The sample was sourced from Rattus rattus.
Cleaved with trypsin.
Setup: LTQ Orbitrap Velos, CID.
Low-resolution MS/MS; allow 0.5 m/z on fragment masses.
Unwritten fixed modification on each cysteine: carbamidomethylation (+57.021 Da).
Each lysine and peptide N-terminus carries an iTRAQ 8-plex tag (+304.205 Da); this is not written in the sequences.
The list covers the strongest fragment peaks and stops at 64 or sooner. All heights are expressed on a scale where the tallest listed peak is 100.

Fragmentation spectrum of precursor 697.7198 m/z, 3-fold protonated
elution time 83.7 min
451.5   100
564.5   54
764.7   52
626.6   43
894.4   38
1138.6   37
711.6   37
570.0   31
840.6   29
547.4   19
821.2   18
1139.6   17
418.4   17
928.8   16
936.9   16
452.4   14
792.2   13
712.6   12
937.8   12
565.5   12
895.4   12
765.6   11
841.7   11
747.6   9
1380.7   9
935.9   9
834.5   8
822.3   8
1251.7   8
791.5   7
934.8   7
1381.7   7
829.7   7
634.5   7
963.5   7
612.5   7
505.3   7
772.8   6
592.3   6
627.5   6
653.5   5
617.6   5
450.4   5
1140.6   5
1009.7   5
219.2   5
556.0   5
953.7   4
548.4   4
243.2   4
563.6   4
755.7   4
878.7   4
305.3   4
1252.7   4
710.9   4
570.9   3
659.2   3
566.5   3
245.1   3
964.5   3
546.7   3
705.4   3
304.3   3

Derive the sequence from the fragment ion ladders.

From precursor m/z 697.7198 and charge 3+, the neutral mass comes to 2090.138 Da.

y series, read from the C-terminus, beginning at water plus a proton (19.018):
y1 451.5: +432.5 = K(+304.21)
y2 564.5: +113.0 = L/I
y3 711.6: +147.1 = F
y4 840.6: +129.0 = E
y5 953.7: +113.1 = L/I
From the last y ion up to MH+: 1137.4 = an unresolved gap

With a proton (1.007) as the starting point, the b ladder from the N-terminus reads:
b1 418.4: +417.4 = L/I with the terminal +304.21
b2 547.4: +129.0 = E
b3 634.5: +87.1 = S
b4 747.6: +113.1 = L/I
b5 894.4: +146.8 = maybe F, or M(+15.99)
b6 1009.7: +115.3 = D
b7 1138.6: +128.9 = E
b8 1251.7: +113.1 = L/I
b9 1380.7: +129.0 = E
Mass difference, last b ion to MH+ minus H2O: 692.4 = an unresolved gap

Putting the steps together: LESL{146.8}DELEFLK. This is not a full sequence. L is written for L/I.

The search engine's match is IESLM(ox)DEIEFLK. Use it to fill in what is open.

Gap 146.8 -> M(ox) (147.035)
The peptide's calculated mass is 2090.143 Da.

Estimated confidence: confident, 99%
Matched peaks:
ion	m/z
y1	451.5
y2	564.5
b10(2+)	764.7
b8(2+)	626.6
b5	894.4
b7	1138.6
y3	711.6
b7(2+)	570.0
y4	840.6
b2	547.4
b11(2+)	821.2
b7 iso1	1139.6
b1	418.4
y1 iso1	452.4
y3 iso1	712.6
y2 iso1	565.5
b5 iso1	895.4
y4 iso1	841.7
b4	747.6
b9	1380.7
b8	1251.7
b9 iso1	1381.7
b3	634.5
b6(2+)	505.3
b6	1009.7
y5	953.7
b2 iso1	548.4
b8 iso1	1252.7